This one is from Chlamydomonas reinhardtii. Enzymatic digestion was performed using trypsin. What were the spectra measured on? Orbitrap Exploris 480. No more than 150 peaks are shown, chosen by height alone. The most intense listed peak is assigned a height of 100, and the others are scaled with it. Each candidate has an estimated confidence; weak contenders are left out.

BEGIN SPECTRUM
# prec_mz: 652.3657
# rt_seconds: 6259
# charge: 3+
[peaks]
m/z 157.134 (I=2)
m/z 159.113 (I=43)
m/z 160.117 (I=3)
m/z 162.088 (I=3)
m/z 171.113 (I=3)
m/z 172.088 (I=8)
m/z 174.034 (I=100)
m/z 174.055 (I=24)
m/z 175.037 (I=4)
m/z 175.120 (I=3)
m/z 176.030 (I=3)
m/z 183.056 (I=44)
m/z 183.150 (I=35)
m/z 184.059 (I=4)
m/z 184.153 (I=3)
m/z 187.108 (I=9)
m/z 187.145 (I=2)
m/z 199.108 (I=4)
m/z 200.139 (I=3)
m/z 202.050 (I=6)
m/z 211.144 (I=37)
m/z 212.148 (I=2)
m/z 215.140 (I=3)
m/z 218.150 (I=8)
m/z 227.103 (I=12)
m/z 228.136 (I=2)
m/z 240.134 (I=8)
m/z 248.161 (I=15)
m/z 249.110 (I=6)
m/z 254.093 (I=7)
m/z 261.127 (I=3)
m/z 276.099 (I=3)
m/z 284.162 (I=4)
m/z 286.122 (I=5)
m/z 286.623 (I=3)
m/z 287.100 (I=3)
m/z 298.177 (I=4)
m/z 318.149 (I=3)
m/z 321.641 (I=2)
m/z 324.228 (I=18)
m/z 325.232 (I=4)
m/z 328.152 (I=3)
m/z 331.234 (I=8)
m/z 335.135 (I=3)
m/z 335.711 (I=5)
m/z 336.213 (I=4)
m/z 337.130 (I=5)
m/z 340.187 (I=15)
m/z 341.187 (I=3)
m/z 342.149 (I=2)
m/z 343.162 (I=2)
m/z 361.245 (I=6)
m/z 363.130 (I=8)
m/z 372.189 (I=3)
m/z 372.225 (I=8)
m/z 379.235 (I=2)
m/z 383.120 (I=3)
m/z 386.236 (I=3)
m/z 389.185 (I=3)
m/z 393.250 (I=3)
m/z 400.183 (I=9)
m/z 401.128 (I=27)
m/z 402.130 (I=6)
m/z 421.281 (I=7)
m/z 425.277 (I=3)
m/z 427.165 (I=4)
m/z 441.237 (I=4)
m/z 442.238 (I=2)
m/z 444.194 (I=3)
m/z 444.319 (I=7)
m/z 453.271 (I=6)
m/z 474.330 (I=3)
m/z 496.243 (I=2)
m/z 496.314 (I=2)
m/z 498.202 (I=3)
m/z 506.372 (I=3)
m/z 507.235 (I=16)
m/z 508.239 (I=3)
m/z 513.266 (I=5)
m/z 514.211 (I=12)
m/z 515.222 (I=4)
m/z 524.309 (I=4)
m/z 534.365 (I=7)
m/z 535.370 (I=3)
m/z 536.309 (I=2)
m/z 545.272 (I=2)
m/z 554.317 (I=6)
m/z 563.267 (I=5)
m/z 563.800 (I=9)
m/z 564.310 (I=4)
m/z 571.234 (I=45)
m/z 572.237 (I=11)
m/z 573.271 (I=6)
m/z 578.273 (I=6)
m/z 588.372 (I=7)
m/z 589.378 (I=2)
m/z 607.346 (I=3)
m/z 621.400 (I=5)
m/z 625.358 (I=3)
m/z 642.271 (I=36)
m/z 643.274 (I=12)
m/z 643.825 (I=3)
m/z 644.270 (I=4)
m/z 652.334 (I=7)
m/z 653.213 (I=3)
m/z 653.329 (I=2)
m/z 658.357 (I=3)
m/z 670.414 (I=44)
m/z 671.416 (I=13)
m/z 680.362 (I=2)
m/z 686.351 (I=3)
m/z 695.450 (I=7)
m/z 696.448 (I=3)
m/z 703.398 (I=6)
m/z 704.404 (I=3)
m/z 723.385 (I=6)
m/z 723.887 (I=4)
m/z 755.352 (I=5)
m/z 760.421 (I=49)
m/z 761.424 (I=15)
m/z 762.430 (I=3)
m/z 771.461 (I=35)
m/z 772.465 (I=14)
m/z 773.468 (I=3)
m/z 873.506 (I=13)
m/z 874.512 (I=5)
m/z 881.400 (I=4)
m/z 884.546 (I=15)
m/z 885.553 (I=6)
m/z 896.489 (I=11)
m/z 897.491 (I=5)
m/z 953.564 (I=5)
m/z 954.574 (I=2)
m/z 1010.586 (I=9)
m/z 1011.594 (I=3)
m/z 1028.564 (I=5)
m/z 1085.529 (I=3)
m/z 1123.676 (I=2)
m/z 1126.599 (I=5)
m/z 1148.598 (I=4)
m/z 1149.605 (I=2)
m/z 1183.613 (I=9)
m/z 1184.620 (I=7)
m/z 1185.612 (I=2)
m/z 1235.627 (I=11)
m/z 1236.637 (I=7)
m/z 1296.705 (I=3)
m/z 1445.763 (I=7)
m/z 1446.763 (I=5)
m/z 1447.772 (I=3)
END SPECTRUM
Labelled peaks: {"248.161": "y2", "361.245": "y3", "474.330": "y4", "588.372": "y5", "703.398": "y6", "760.421": "y7", "873.506": "y8", "1148.598": "y10", "1235.627": "y11", "1445.763": "y13", "723.385": "y13(2+)", "187.108": "b2", "284.162": "b3", "379.235": "b4-H2O", "159.113": "a2", "160.117": "a2 isotope", "589.378": "y5 isotope", "704.404": "y6 isotope", "723.887": "y13(2+) isotope", "761.424": "y7 isotope", "762.430": "y7 2nd isotope", "874.512": "y8 isotope", "1149.605": "y10 isotope", "1236.637": "y11 isotope", "1446.763": "y13 isotope", "1447.772": "y13 2nd isotope"}
Sequence: SVPILPISGW[+31.9898]LGDNLITK, probability 90%
Formula: C90H147N21O27
Theoretical neutral mass: 1954.0775 Da
Share of listed intensity explained: 19%
Cleavages seen: 12 of 17
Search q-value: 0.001